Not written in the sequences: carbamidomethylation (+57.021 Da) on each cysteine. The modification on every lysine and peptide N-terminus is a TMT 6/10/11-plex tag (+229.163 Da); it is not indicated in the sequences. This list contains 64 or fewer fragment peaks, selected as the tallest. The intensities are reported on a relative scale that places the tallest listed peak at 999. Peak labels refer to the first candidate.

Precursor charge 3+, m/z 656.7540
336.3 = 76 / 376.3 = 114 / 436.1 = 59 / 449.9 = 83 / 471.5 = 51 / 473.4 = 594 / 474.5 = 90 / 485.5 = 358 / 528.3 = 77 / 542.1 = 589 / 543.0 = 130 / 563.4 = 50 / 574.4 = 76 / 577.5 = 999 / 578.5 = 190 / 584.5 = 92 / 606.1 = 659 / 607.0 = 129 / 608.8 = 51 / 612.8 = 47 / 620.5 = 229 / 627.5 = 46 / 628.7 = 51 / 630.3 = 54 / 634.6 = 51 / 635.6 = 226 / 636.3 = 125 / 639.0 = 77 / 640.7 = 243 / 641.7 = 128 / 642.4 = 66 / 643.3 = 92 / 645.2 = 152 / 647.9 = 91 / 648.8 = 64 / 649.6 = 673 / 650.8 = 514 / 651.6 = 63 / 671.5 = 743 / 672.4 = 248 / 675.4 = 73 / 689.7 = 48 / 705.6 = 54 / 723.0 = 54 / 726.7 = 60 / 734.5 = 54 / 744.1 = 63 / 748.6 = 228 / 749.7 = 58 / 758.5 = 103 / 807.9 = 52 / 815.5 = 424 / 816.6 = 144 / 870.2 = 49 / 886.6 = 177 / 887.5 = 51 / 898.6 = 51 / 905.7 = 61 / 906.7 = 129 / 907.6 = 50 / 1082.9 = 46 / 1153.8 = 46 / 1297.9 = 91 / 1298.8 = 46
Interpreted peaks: 376.3 (y1 +K); 473.4 (y2 +P); 574.4 (y3 +T); 671.5 (y4 +P); 758.5 (y5 +S); 815.5 (y6 +G); 886.6 (y7 +A); 898.6 (b4); 449.9 (b4^2); 485.5 (b5^2 +A); 1082.9 (b6 +L); 542.1 (b6^2); 1153.8 (b7 +A); 577.5 (b7^2); 606.1 (b8^2 +G); 1297.9 (b9 +S); 649.6 (b9^2); 748.6 (b11^2 +PT); 640.7 (b9-18^2 or y11^2); 474.5 (y2 13C); 672.4 (y4 13C); 816.6 (y6 13C); 887.5 (y7 13C); 1298.8 (b9 13C)
Call: KTPLALAGSPTPK, probability 99%
Theoretical neutral mass: 1967.2388 Da
Precursor mass error: +0.7 ppm
Bond coverage: 9 of 12
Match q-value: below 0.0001
Source protein: Protein Wiz (WIZ, O95785)
Taxon: Homo sapiens
Precursor neutral mass: 1967.240 Da

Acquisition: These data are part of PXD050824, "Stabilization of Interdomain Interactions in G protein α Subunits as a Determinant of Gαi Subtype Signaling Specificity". Sampled organism(s): Homo sapiens. Protein digestion was performed with trypsin. For these measurements the instrument was Orbitrap Fusion and fragmentation was done by CID. Fragments were measured at unit resolution, so match them within 0.5 m/z.